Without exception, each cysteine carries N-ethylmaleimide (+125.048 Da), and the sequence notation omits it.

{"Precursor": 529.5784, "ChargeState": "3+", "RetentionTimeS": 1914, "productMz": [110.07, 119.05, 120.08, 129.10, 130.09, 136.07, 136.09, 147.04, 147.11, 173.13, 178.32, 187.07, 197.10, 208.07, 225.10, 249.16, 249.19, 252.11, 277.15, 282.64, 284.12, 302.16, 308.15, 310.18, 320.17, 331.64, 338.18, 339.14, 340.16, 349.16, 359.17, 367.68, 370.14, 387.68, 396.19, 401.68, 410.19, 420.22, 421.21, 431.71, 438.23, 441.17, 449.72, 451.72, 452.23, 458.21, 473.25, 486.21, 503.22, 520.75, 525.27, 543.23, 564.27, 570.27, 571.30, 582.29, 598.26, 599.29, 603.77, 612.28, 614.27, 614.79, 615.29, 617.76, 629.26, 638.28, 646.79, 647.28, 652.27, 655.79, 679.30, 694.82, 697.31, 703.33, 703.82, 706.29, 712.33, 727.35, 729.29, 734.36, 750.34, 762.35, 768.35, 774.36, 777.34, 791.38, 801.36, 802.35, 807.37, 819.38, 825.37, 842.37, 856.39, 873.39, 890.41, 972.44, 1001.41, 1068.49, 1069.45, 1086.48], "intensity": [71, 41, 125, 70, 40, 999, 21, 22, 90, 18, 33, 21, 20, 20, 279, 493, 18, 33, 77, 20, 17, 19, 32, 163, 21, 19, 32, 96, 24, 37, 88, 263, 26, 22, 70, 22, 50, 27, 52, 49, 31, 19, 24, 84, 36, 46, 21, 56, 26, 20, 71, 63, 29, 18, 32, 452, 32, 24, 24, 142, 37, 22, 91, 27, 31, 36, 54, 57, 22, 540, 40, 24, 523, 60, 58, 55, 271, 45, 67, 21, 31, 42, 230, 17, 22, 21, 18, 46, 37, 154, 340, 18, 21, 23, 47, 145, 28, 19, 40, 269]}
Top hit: YLSHNFGADGSQYK
Estimated probability: 0.99
Next best: none close
Modifications: none
Intensity explained: 81%
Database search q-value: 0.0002
Observed mass: 1585.713 Da
Fragment assignments: imm H 110.07, imm F 120.08, y1-H2O 129.10, y1-NH3 130.09, imm Y 136.07, y1 147.11, internal AD 187.07, internal SH-CO 197.10, internal SH 225.10, a2 249.16, internal HN 252.11, b2 277.15, y5-H2O++ 282.64, b5++ 308.15, y2 310.18, internal LSH-H2O 320.17, internal LSH 338.18, internal SHN 339.14, y6-H2O++ 340.16, y6++ 349.16, b7-NH3++ 401.68, b7++ 410.19, y3-H2O 420.22, y3-NH3 421.21, y3 438.23, internal LSHN 452.23, internal SHNF 486.21, b9++ 503.22, y4 525.27, y5-H2O 564.27, y5 582.29, b5-NH3 598.26, y11-NH3++ 603.77, y11++ 612.28, b5 615.29, y12-H2O++ 646.79, y12-NH3++ 647.28, y12++ 655.79, y6-H2O 679.30, y6 697.31, y13-H2O++ 703.33, y13-NH3++ 703.82, y13++ 712.33, a6 734.36, y7-H2O 750.34, b6 762.35, y7 768.35, a7 791.38, b7-H2O 801.36, b7-NH3 802.35, y8-H2O 807.37, b7 819.38, y8 825.37, b8-NH3 873.39, b8 890.41, y9 972.44, y10-NH3 1069.45, y10 1086.48

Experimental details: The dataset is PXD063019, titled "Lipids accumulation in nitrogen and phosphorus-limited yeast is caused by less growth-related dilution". Organisms in this study: Yarrowia lipolytica and Rhodotorula toruloides. The sample: strain: IFO0880; material: cells; method: label-free data-dependent acquisition, Orbitrap Fusion Lumos. Proteins were proteolysed with trypsin. The spectra were recorded with HCD fragmentation.